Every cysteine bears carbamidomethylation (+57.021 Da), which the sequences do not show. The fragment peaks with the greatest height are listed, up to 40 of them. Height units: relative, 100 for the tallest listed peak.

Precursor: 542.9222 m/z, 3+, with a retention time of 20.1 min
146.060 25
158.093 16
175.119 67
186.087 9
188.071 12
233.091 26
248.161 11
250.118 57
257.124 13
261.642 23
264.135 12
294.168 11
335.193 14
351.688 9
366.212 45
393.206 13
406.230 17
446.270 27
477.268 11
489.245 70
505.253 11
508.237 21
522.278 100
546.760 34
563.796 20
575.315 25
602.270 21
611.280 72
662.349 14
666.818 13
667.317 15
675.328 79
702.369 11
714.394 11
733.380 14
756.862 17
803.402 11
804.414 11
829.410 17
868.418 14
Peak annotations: {"y1-NH3": 158.09, "y1": 175.12, "a2": 250.12, "y6^2": 366.21, "y4": 446.27, "y8^2": 489.25, "y9^2": 546.76, "y5": 575.32, "y10-H2O^2": 602.27, "y10^2": 611.28, "y11-NH3^2": 666.82, "y11-NH3^2 13C": 667.32, "y11^2": 675.33, "y6-NH3": 714.39, "y12^2": 756.86, "y7-NH3": 829.41}
Top candidate: NYKEDMDREATVR
Est. probability: 99%
Modified residues: none; Monoisotopic mass: 1625.7468 Da; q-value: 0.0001; Protein match: Proteasome subunit alpha type (MMYC01_201185, A0A175WFZ3); Position in protein: 179-191; Residues whose order the peaks leave open: M6-D7, A10-V12

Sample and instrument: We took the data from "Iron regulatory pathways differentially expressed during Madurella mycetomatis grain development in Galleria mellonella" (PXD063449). The sample analysed here came from Madurella mycetomatis. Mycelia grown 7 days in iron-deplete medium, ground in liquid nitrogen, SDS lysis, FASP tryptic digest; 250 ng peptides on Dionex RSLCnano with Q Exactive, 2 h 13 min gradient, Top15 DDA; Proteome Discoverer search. Sample conditions: strain: MM55; material: mycelia; treatment: iron limitation; time: 7 days; medium: iron-deplete yeast nitrogen base with glucose and glutamine, pH 6.5; extract: SDS lysate, FASP tryptic digest. The protein sample was treated with trypsin for digestion. Note that the data were acquired on Q Exactive with HCD fragmentation.